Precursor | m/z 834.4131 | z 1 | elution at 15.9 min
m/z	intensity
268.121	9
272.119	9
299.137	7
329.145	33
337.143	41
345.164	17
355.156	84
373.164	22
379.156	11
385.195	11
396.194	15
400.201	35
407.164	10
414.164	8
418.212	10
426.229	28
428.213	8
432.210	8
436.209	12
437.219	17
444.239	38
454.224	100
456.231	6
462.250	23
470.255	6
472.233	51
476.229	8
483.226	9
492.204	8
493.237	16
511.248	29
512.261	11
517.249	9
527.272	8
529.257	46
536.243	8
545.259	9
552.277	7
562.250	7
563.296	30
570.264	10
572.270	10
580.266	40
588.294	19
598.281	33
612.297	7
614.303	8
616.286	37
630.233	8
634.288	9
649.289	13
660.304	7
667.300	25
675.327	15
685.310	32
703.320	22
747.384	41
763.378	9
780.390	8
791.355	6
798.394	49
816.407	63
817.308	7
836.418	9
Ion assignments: {"y5": 462.250, "y6": 563.296, "y8": 747.384, "b3": 272.119, "b4": 373.164, "b5": 472.233, "b6": 529.257, "b7": 616.286, "b8": 703.320, "y4-18": 345.164, "y5-18": 444.239, "b4-18": 355.156, "b5-18": 454.224, "b6-18": 511.248, "b7-18": 598.281, "b8-18": 685.310, "a7": 588.294, "a8": 675.327, "precursor-18": 816.407}
Sequences that fit:
  SPSTVGSSL [99%]
PTMs: none
Molecular formula: C34H59N9O15
Calculated mass: 833.4131 Da
Backbone bonds with an ion: 7 of 8
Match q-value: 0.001
Protein match: BRCA2-interacting transcriptional repressor EMSY (EMSY, Q7Z589)
Protein's organism: Homo sapiens
Neutral mass: 833.406 Da
Stretches of unproven order: P2-S3

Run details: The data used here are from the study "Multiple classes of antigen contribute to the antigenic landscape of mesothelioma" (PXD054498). In terms of species, the sample is from Homo sapiens. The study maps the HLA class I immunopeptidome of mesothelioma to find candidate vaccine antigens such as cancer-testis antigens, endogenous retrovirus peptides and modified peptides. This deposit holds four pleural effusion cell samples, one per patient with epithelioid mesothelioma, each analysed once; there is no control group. Conditions of this sample: material: pleural effusion cells; clinical group: epithelioid malignant pleural mesothelioma; extract: HLA class I peptides (W6/32 immunoprecipitation). Which protease was used? None; the peptides were measured undigested. The instrument in this experiment was Bruker Daltonics timsTOF series.